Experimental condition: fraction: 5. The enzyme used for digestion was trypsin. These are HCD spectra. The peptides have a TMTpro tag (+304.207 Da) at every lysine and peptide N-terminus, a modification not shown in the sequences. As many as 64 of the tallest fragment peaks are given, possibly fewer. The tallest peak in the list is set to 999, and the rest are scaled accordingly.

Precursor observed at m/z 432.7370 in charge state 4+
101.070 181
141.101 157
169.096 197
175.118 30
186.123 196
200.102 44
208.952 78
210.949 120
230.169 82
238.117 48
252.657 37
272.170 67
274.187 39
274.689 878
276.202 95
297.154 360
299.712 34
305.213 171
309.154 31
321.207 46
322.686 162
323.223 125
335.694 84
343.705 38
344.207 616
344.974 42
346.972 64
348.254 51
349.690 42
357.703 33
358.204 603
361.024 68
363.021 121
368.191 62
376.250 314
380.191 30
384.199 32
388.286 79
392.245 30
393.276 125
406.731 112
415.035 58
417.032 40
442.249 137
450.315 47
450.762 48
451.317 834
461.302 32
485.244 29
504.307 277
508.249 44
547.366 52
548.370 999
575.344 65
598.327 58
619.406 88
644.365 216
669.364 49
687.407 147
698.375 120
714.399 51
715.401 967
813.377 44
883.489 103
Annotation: 451.32 y1 | 548.37 y2 | 274.69 y2++ | 619.41 y3 | 376.25 b1 | 504.31 b2 | 575.34 b3 | 813.38 b5 | 644.37 b4-H3PO4 | 715.40 b5-H3PO4 | 883.49 b7-H3PO4 | 348.25 a1 | 141.10 internal AP-CO | 169.10 internal AP | 200.10 internal QA | 297.15 internal PAQ | 368.19 internal APAQ | 101.07 Q immonium | 305.21 cleaved tag
Assignment: AQAS(+79.97)APAQAPK, high, 99%
Elemental formula: C60[13C]14H125N16[15N]4O24P; Calculated monoisotopic mass: 1726.9264 Da; Error: -4.4 ppm; Bond coverage: 7 of 10; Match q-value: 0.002; Measured neutral mass: 1726.919 Da